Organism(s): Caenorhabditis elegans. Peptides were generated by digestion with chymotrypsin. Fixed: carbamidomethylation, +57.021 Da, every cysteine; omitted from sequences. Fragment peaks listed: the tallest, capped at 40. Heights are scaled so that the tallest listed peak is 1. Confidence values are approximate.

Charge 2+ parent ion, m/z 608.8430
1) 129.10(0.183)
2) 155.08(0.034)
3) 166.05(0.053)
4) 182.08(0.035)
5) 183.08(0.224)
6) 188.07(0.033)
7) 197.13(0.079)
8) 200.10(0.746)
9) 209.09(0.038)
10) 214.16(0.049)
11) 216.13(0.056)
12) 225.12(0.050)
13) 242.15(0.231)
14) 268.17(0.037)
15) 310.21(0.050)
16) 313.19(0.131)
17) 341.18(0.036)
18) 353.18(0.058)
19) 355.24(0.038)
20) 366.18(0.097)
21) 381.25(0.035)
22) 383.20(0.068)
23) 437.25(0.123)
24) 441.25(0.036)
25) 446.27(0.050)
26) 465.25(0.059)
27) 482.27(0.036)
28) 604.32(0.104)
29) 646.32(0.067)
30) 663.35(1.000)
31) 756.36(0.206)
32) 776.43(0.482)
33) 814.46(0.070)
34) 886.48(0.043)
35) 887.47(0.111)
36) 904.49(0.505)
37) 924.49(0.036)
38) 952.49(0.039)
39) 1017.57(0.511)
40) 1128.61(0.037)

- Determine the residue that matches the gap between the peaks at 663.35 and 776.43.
  The gap comes to 113.08. The residue that fits is leucine or isoleucine (L/I), residue mass 113.08.

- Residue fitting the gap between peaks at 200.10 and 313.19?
  A difference of 113.09 is observed; it matches leucine or isoleucine (L/I), residue mass 113.08.

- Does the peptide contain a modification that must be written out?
  No, nothing to report.

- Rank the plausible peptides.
  1. AQIQLPERVY: good

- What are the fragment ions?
  663.35: y5; 200.10: b2; 1017.57: y8; 904.49: y7; 776.43: y6; 242.15: int(QI); 183.08: b2-17; 313.19: b3; 437.25: y3; 887.47: y7-17; 383.20: int(PER); 646.32: y5-17; 214.16: int(QI-28); 886.48: y7-18; 355.24: int(IQL); 1128.61: y9-17; 441.25: b4; 482.27: int(PERV); 182.08: y1

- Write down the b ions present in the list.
  b2, b3 and b4.

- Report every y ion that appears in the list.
  y1, y3, y5, y6, y7 and y8.

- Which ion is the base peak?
  Ion y5 is the peak at m/z 663.35: the last 5 residues (PERVY), charge 1+.

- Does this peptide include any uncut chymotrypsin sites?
  No missed cleavages.